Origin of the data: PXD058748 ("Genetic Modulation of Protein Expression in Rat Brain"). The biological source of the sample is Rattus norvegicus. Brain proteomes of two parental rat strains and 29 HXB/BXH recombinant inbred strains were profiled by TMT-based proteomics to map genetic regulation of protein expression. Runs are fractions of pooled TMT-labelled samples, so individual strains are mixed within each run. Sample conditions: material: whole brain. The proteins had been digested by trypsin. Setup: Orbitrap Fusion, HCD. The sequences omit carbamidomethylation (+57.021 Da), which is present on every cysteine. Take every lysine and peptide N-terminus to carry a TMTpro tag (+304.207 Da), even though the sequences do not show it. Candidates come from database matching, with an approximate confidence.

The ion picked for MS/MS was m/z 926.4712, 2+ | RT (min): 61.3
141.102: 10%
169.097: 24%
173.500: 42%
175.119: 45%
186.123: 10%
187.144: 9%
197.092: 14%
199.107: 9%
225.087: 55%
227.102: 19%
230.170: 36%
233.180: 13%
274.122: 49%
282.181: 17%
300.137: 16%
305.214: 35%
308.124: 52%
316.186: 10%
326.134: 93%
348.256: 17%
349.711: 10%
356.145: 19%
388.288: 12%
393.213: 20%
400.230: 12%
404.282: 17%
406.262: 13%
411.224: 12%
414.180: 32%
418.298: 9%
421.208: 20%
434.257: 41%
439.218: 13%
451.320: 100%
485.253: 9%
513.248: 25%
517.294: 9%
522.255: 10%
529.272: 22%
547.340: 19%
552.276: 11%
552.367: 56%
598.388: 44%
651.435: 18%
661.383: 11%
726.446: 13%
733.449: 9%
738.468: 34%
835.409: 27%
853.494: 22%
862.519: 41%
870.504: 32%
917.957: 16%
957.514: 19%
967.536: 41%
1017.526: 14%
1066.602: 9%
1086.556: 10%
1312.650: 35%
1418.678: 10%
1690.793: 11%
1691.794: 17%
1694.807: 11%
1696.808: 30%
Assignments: 175.119 y1, 305.214 intact tag, 406.262 a1, 434.257 b1, 547.340 b2, 552.276 y4, 661.383 b3, 835.409 y6, 917.957 parent-NH3++, 1017.526 b6, 1418.678 y11
Sequences that fit:
- ELNNQNPWTFER, good, 90%
Modifications: only the fixed ones; Calculated mass: 1850.9236 Da; Cleavages seen: 6 of 11; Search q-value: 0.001; From protein: Large ribosomal subunit protein uL16m (Mrpl16, Q5M818); Location: 206-217; Organism: Rattus norvegicus; Stretches of unproven order: N4-N6, P7-W8, T9-E11